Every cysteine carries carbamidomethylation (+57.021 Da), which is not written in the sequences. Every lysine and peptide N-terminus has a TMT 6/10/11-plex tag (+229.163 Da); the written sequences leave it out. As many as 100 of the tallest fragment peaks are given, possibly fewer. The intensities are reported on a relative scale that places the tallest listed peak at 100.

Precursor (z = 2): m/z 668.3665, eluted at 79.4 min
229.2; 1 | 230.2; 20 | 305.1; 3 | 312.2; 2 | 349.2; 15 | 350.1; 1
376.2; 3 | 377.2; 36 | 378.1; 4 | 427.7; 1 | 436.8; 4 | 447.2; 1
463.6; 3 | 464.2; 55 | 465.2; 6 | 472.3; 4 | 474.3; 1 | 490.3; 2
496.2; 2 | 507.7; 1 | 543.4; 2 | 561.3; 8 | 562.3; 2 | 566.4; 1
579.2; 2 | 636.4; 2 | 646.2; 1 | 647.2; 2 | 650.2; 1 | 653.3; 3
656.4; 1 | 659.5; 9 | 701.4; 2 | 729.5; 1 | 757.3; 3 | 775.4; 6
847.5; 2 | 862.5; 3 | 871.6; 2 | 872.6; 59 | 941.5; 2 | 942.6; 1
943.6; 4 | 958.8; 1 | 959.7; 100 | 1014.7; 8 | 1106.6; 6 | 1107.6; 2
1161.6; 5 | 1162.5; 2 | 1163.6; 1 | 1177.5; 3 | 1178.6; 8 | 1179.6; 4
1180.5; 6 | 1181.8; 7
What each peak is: 305.1 (y2-NH3); 349.2 (a1); 376.2 (y3-NH3); 377.2 (b1); 378.1 (b1 iso1); 464.2 (y4); 465.2 (y4 iso1); 543.4 (b3-H2O); 561.3 (b3); 659.5 (parent-H2O^2); 775.4 (y7); 862.5 (y8); 872.6 (b6); 943.6 (b7); 959.7 (y9); 1014.7 (b8); 1161.6 (b9); 1162.5 (b9 iso1)
Call: FPSPVDAAFR
Reliability: 0.99
Mods: only the fixed ones; Elemental formula: C60[13C]4H95N14[15N]O16; Calculated monoisotopic mass: 1334.7186 Da; Precursor error: -0.1 ppm; Matched intensity: 74%; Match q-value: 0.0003; Source protein: Hemopexin (HPX, P02790); Residues: 93-102; Taxon: Homo sapiens; Precursor neutral mass: 1334.718 Da; Order not shown by the fragments: P4-D6

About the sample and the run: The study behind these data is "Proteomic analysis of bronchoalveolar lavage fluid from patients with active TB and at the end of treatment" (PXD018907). The sample was obtained from Homo sapiens. Sample conditions: material: bronchoalveolar lavage fluid supernatant; mixed groups: active TB pretreatment and end of treatment in one TMT set; extract: albumin and IgG depleted, C18 StageTip fractionated peptides; fraction: fraction 5. The protease used was trypsin. Mass spectrometer Orbitrap Fusion Lumos, fragmentation CID. Fragment masses are of low resolution, good to about 0.5 m/z.